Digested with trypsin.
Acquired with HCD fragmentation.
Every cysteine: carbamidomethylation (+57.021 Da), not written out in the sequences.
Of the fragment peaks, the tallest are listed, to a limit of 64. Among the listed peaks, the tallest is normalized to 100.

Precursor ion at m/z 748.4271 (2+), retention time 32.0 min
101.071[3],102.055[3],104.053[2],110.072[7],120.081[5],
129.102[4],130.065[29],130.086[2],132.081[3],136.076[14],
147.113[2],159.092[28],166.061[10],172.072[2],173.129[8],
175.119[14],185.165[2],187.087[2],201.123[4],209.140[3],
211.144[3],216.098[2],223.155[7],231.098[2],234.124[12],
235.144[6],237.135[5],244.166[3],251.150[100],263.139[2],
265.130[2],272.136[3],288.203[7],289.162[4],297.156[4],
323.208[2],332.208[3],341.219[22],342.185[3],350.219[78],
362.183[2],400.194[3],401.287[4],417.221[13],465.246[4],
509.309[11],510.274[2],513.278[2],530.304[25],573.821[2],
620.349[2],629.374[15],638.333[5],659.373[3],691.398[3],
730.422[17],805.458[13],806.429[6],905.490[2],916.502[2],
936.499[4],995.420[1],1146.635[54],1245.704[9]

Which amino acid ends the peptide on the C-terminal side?
Lysine, symbol K.

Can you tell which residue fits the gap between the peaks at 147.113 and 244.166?
Delta = 97.053; match: proline (P) (residue mass 97.053).

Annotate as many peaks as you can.
147.113 [y1 +K], 244.166 [y2 +P], 341.219 [y3 +P], 509.309 [y5 +PA], 805.458 [y8 +PAQ], 936.499 [y9 +M], 1146.635 [y11 +PL], 573.821 [y11²⁺], 1245.704 [y12 +V], 251.150 [b2 +LH], 350.219 [b3 +V], 691.398 [b6 +PLM], 129.102 [y1-H2O], 130.086 [y1-NH3], 323.208 [y3-H2O], 332.208 [b3-H2O], 223.155 [a2], 209.140 [internal HV-CO], 211.144 [internal PL], 237.135 [internal HV], 297.156 [internal PAQ], 342.185 [internal PLM], 465.246 [internal PAQPA], 510.274 [internal PLMPA], 638.333 [internal PLMPAQ], 101.071 [immonium Q], 104.053 [immonium M], 110.072 [immonium H]

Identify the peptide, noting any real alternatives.
LHVPLMPAQPAPPK [0.99]

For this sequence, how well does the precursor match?
With a calculated m/z of 748.4263, the error comes to +1.0 ppm.

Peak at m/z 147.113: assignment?
Assignment for m/z 147.113: y1, i.e. the last residue (K), charge 1+.

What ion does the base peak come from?
The ion at m/z 251.150 is b2, corresponding to the first 2 residues (LH), charge 1+.

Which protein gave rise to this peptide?
Coagulation factor XII (F12, P00748), residues 311 to 324.